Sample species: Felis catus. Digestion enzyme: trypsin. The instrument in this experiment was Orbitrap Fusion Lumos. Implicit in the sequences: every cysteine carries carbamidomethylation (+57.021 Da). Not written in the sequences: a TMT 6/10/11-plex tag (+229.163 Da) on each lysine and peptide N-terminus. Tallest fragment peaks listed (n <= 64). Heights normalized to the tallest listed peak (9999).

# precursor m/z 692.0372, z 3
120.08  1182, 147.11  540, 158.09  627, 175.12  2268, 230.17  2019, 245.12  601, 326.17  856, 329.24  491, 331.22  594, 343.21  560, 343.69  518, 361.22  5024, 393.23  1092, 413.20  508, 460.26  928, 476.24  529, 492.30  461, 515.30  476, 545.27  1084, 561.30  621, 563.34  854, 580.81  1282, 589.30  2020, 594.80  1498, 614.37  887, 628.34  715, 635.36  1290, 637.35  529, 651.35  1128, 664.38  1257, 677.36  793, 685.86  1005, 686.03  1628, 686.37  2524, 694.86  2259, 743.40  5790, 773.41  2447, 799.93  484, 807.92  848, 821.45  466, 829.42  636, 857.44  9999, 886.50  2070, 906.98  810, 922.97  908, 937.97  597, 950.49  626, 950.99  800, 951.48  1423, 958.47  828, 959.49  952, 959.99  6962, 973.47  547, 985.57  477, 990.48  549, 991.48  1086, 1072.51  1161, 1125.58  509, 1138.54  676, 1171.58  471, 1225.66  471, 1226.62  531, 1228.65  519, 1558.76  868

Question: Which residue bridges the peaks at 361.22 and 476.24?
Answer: Taking the difference yields 115.02, in agreement with aspartate (D), residue mass 115.03.

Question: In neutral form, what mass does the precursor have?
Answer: First m/z − 1.00728, then × 3: 2073.090 Da.

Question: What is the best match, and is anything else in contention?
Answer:
* TEETRENVISPLDVSR (prob. 99%)

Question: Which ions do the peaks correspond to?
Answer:
  175.12 y(1)
  361.22 y(3)
  476.24 y(4)
  343.69 y(6)++
  773.41 y(7)
  886.50 y(8)
  985.57 y(9)
  1228.65 y(11)
  807.92 y(14)++
  331.22 b(1)
  460.26 b(2)
  589.30 b(3)
  545.27 b(7)++
  594.80 b(8)++
  651.35 b(9)++
  694.86 b(10)++
  799.93 b(12)++
  857.44 b(13)++
  906.98 b(14)++
  950.49 b(15)++
  158.09 y(1)-NH3
  245.12 y(2)-NH3
  343.21 y(3)-H2O
  829.42 b(5)-NH3
  958.47 b(6)-NH3
  1072.51 b(7)-NH3
  1171.58 b(8)-NH3
  685.86 b(10)-H2O++
  561.30 a(3)
  686.03 precursor-H2O+++
  326.17 internal PLD
  413.20 internal SPLD
  230.17 cleaved tag
  950.99 b(15)++ iso1

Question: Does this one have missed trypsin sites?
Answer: It contains 1, located after R5.

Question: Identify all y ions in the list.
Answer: y1, y3, y4, y6, y7, y8, y9, y11 and y14.

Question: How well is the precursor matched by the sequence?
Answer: The calculated m/z comes out at 692.0374, for an error of -0.4 ppm.

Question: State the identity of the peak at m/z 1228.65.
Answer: That's y(11) at m/z 1228.65, in other words the last 11 residues (ENVISPLDVSR), charge 1+.